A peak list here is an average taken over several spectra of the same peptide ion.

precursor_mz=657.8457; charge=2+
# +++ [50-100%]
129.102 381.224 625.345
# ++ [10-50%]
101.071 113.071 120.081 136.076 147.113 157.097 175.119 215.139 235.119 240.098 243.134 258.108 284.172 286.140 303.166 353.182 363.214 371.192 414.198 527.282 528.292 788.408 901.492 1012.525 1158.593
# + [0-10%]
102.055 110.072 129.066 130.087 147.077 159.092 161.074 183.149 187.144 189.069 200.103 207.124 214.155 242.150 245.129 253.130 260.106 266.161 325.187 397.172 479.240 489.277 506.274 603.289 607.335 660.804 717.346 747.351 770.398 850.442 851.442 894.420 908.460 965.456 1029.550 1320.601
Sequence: [+43.0058]-IEQLYPFPHK
Posterior probability: 99%
Other possibilities: none
Modifications: carbamylation on the N-terminus
Calculated mass: 1313.6768 Da
Backbone bonds with an ion: 9 of 9
Protein's organism: Escherichia coli
Order not shown by the fragments: none
Peak assignments: 147.113 y1 | 284.172 y2 | 381.224 y3 | 528.292 y4 | 625.345 y5 | 788.408 y6 | 901.492 y7 | 1029.550 y8 | 1158.593 y9 | 157.097 b1 | 286.140 b2 | 414.198 b3 | 527.282 b4 | 130.087 y1-NH3 | 266.161 y2-H2O | 363.214 y3-H2O | 1012.525 y8-NH3 | 397.172 b3-NH3 | 129.102 a1 | 207.124 PH-CO internal | 214.155 QL-CO internal | 235.119 PH internal | 240.098 EQ-H2O internal | 242.150 QL internal | 245.129 PF internal | 258.108 EQ internal | 353.182 EQL-H2O internal | 371.192 EQL internal | 479.240 PFPH internal | 101.071 Imm-Q | 102.055 Imm-E | 110.072 Imm-H | 120.081 Imm-F | 136.076 Imm-Y

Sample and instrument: The origin of the sample is Escherichia coli. Frag. method: HCD.